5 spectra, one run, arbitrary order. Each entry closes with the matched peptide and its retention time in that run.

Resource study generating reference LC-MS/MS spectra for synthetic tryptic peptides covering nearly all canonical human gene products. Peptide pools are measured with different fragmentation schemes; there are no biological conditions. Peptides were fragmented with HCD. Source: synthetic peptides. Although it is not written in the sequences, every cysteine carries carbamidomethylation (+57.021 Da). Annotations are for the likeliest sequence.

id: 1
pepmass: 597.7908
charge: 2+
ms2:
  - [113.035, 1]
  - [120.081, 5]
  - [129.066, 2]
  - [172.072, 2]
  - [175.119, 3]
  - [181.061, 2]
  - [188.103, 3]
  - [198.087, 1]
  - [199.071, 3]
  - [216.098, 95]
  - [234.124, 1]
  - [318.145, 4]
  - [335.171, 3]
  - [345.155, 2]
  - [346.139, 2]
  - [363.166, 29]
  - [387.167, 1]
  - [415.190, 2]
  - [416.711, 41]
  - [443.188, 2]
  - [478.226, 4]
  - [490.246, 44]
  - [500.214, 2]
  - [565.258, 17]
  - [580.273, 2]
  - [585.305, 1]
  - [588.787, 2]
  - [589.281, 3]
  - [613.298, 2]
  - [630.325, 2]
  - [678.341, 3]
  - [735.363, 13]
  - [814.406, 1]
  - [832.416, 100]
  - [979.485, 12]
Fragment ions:
m/z 175.119: y1 +R
m/z 478.226: y4 +STD
m/z 565.258: y5 +S
m/z 678.341: y6 +I
m/z 735.363: y7 +G
m/z 832.416: y8 +P
m/z 416.711: y8^2+
m/z 979.485: y9 +F
m/z 490.246: y9^2+
m/z 216.098: b2 +TN
m/z 363.166: b3 +F
m/z 630.325: b6 +PGI
m/z 814.406: y8-H2O
m/z 198.087: b2-H2O
m/z 199.071: b2-NH3
m/z 345.155: b3-H2O
m/z 346.139: b3-NH3
m/z 443.188: b4-NH3
m/z 500.214: b5-NH3
m/z 613.298: b6-NH3
m/z 188.103: a2
m/z 335.171: a3
m/z 588.787: precursor-H2O^2+
m/z 589.281: precursor-NH3^2+
m/z 120.081: Imm-F
Best hit: TNFPGISSTDR
Estimated probability: 99%
Could also be: -
RT: 30.8 min

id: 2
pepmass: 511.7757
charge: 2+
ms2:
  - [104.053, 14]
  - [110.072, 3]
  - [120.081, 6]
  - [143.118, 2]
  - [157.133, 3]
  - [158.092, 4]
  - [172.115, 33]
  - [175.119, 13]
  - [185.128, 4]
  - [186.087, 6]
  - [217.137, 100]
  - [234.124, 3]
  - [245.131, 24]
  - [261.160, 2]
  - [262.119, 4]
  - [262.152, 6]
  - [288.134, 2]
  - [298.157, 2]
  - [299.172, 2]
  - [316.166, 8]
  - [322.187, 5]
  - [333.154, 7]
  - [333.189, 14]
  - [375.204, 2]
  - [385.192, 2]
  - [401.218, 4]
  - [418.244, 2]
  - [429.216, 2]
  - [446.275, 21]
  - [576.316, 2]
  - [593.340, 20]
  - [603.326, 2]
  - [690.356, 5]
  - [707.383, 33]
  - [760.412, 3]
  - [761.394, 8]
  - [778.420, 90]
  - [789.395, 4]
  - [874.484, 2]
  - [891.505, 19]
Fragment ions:
m/z 175.119: y1 +R
m/z 262.152: y2 +S
m/z 333.189: y3 +A
m/z 446.275: y4 +L
m/z 593.340: y5 +F
m/z 707.383: y6 +N
m/z 778.420: y7 +A
m/z 891.505: y8 +L
m/z 245.131: b2 +ML
m/z 316.166: b3 +A
m/z 690.356: b6 +NFL
m/z 761.394: b7 +A
m/z 158.092: y1-NH3
m/z 576.316: y5-NH3
m/z 760.412: y7-H2O
m/z 874.484: y8-NH3
m/z 298.157: b3-H2O
m/z 217.137: a2
m/z 157.133: int(LA-CO)
m/z 185.128: int(LA)
m/z 186.087: int(AN)
m/z 234.124: int(NF-CO)
m/z 261.160: int(FL)
m/z 262.119: int(NF)
m/z 299.172: int(LAN)
m/z 333.154: int(ANF)
m/z 375.204: int(NFL)
m/z 104.053: Imm-M
m/z 120.081: Imm-F
Best hit: MLANFLASR
Estimated probability: 99%
Could also be: -
RT: 42.2 min

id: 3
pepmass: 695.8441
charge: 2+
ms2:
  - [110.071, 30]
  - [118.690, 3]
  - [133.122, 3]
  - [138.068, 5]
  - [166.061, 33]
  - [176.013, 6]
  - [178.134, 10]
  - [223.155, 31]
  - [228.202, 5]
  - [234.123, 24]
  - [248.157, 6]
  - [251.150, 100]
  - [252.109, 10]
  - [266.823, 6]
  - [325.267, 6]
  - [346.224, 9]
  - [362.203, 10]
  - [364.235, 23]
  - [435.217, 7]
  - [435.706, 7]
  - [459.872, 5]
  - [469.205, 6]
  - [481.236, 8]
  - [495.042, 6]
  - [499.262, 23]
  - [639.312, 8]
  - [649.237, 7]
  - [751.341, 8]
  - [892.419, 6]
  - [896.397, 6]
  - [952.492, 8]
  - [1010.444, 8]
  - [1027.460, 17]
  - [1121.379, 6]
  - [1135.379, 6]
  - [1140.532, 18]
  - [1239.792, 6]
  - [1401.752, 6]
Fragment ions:
m/z 248.157: y2 +TK
m/z 362.203: y3 +N
m/z 499.262: y4 +H
m/z 1027.460: y9
m/z 1140.532: y10 +L
m/z 639.312: y11^2+ +H
m/z 251.150: b2 +LH
m/z 364.235: b3 +L
m/z 892.419: b8
m/z 896.397: y8-NH3
m/z 1010.444: y9-NH3
m/z 346.224: b3-H2O
m/z 223.155: a2
m/z 252.109: int(HN)
m/z 110.071: Imm-H
Best hit: LHLNQNGDHNTK
Estimated probability: 99%
Could also be: -
RT: 11.6 min

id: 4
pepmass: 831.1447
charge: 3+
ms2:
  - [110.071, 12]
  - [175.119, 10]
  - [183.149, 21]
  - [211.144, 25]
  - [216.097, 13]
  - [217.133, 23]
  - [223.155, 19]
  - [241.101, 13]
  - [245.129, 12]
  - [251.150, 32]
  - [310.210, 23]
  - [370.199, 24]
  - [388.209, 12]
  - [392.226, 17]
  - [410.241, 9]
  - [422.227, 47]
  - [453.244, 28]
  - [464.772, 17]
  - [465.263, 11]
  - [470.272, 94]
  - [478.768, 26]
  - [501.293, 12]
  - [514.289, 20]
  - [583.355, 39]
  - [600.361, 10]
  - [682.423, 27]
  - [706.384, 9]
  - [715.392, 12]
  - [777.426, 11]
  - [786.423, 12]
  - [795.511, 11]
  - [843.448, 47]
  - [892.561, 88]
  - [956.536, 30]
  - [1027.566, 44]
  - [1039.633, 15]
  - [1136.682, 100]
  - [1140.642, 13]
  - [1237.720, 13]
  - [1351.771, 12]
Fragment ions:
m/z 175.119: y1 +R
m/z 470.272: y4 +PPT
m/z 583.355: y5 +L
m/z 682.423: y6 +V
m/z 795.511: y7 +L
m/z 892.561: y8 +P
m/z 1039.633: y9 +F
m/z 1136.682: y10 +P
m/z 1237.720: y11 +T
m/z 1351.771: y12 +N
m/z 251.150: b2 +HL
m/z 388.209: b3 +H
m/z 501.293: b4 +L
m/z 600.361: b5 +V
m/z 715.392: b6 +D
m/z 786.423: b7 +A
m/z 843.448: b8 +G
m/z 422.227: b8^2+
m/z 956.536: b9 +L
m/z 478.768: b9^2+
m/z 1027.566: b10 +A
m/z 514.289: b10^2+
m/z 1140.642: b11 +I
m/z 453.244: y4-NH3
m/z 370.199: b3-H2O
m/z 223.155: a2
m/z 183.149: int(PL-CO)
m/z 211.144: int(PL)
m/z 216.097: int(NT)
m/z 217.133: int(PF-CO)
m/z 245.129: int(PF)
m/z 310.210: int(PLV)
m/z 110.071: Imm-H
Best hit: HLHLVDAGLAINTPFPLVLPPTR
Estimated probability: 99%
Could also be: -
RT: 54.6 min

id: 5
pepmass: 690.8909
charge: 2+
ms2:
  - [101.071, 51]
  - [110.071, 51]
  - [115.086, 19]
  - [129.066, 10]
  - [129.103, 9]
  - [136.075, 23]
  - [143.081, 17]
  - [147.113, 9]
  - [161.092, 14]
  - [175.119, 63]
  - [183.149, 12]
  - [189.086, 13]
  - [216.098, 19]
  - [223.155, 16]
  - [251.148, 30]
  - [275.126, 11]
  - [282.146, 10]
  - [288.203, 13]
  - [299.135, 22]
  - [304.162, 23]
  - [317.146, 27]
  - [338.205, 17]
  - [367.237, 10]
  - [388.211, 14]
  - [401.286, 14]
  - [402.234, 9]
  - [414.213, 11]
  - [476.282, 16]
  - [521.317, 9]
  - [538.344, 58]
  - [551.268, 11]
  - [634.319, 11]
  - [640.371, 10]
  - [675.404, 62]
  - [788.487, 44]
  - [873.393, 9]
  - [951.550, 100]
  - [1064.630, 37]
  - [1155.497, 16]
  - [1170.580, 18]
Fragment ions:
m/z 175.119: y1 +R
m/z 288.203: y2 +L
m/z 401.286: y3 +I
m/z 538.344: y4 +H
m/z 675.404: y5 +H
m/z 338.205: y5^2+
m/z 788.487: y6 +L
m/z 951.550: y7 +Y
m/z 476.282: y7^2+
m/z 1064.630: y8 +I
m/z 640.371: y10^2+ +SQ
m/z 189.086: b2 +TS
m/z 317.146: b3 +Q
m/z 521.317: y4-NH3
m/z 299.135: b3-H2O
m/z 161.092: a2
m/z 216.098: int(SQ)
m/z 223.155: int(LH-CO)
m/z 251.148: int(LH)
m/z 275.126: int(HH)
m/z 388.211: int(LHH)
m/z 414.213: int(YLH)
m/z 551.268: int(YLHH)
m/z 101.071: Imm-Q
m/z 110.071: Imm-H
m/z 136.075: Imm-Y
Best hit: TSQIYLHHILR
Estimated probability: 99%
Could also be: -
RT: 28.7 min